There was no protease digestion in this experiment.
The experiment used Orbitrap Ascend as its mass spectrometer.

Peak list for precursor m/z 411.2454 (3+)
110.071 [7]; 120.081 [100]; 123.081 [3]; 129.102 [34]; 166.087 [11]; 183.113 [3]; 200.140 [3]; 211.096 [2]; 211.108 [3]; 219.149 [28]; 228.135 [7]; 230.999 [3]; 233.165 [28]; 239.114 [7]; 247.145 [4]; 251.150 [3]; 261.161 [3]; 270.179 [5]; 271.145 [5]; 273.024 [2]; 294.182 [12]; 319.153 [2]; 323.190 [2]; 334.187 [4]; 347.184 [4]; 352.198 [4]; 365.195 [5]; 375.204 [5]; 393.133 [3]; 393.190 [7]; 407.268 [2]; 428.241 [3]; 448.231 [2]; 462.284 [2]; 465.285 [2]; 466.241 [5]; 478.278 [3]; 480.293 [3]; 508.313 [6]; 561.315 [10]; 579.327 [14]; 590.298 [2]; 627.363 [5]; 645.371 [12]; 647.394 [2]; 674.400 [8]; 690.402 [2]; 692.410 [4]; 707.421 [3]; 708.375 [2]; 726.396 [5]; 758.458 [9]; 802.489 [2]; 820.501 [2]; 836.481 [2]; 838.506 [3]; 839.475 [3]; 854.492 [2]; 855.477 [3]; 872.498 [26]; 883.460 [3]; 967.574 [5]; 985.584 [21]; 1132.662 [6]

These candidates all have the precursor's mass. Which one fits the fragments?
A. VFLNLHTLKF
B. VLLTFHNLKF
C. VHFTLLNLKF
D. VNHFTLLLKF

A
A count of matched b and y ions gives 11 for A, 5 for B, 5 for C and 4 for D.

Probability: 99%
Assignments: [(120.081, "immonium F"), (219.149, "a2"), (233.165, "internal-FL-CO"), (872.498, "y7"), (985.584, "y8"), (294.182, "y2"), (645.371, "y5"), (166.087, "y1"), (758.458, "y6"), (239.114, "internal-HT"), (228.135, "internal-LN"), (110.071, "immonium H"), (508.313, "y4"), (1132.662, "y9"), (466.241, "internal-NLHT"), (967.574, "y8-H2O"), (375.204, "internal-FLN"), (365.195, "internal-NLH"), (627.363, "y5-H2O"), (352.198, "internal-LHT"), (247.145, "b2"), (334.187, "internal-LHT-H2O"), (261.161, "internal-FL"), (855.477, "y7-NH3"), (251.150, "internal-LH"), (480.293, "internal-HTLK"), (478.278, "internal-LNLH"), (200.140, "internal-LN-CO"), (428.241, "y7-NH3^2"), (854.492, "y7-H2O"), (323.190, "y5^2"), (407.268, "y3"), (465.285, "internal-LHTL")]